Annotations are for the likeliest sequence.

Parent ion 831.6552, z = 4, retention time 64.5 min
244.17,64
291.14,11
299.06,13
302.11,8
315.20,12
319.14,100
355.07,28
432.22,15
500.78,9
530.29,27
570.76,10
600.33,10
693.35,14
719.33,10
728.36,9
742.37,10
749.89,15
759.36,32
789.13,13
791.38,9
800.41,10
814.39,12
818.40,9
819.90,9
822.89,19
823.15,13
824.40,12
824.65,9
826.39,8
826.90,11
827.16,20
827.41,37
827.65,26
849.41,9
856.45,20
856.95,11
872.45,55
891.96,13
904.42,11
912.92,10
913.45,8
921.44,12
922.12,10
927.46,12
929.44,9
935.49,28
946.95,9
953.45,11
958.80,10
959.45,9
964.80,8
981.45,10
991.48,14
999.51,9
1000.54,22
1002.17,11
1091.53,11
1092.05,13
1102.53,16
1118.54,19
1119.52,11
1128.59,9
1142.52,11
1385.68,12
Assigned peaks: b3 (319.14), y2 (244.17), y8 (872.45), precursor-NH3++++ (827.41), y7 (759.36), y18++ (935.49), y5 (530.29), precursor-NH3++++ M+1 (827.65), y9 (1000.54), precursor-H2O++++ (827.16), y16++ (856.45), b4 (432.22), y14++ (749.89), y13++ (693.35), y17++ (891.96), y13 (1385.68), y3 (315.20), b17-H2O++ (904.42), a3 (291.14), b10 (1142.52), y11++ (600.33), y26+++ (922.12), b13-NH3++ (719.33), y10 (1128.59), y19++ (999.51), y9++ (500.78), b3-NH3 (302.11), y27+++ (964.80)
Suggested sequence: NGFIQSLKDDPSQSANVLGEAQKLNDSQAPK plus an aluminium ion in place of three protons (+23.958 Da), site not determined - 90%
Protein: Immunoglobulin G-binding protein A (spa, P38507); Taxon: Staphylococcus aureus; Precursor neutral mass: 3322.592 Da

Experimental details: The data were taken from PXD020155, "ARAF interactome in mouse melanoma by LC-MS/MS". Derived from Mus musculus. Protease: trypsin. The spectra come from Q Exactive HF-X, and fragmentation was by HCD.